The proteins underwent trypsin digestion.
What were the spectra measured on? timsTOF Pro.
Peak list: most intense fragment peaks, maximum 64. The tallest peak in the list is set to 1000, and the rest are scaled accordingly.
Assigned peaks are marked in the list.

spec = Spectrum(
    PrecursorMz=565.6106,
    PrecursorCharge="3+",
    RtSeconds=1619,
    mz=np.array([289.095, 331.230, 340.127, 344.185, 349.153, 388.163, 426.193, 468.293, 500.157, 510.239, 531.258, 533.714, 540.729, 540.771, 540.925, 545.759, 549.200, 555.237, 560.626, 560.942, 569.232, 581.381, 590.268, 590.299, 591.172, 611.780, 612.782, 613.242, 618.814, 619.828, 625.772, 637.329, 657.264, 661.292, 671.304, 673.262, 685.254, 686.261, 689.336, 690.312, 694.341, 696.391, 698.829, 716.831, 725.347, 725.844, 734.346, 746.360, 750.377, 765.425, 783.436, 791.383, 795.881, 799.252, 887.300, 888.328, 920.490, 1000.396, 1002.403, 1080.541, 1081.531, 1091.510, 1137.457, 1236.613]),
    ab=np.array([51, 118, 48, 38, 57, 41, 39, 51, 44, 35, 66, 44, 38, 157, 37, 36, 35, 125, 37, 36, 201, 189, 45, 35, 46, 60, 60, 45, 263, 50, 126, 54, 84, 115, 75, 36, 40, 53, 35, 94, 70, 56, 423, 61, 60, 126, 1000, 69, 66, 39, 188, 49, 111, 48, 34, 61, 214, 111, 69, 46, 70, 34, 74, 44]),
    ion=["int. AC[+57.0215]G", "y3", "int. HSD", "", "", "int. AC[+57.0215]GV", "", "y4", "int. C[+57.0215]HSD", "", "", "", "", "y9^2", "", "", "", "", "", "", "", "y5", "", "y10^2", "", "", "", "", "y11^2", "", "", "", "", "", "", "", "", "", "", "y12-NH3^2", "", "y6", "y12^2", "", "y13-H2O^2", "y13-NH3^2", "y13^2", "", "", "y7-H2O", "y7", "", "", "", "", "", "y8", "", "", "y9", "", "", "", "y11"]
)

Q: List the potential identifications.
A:
  NIAC[+57.0215]GVC[+57.0215]HSDLHLAK | 0.99

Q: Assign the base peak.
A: Peak m/z 734.346 -> y13^2: the last 13 residues (ACGVCHSDLHLAK), charge 2+.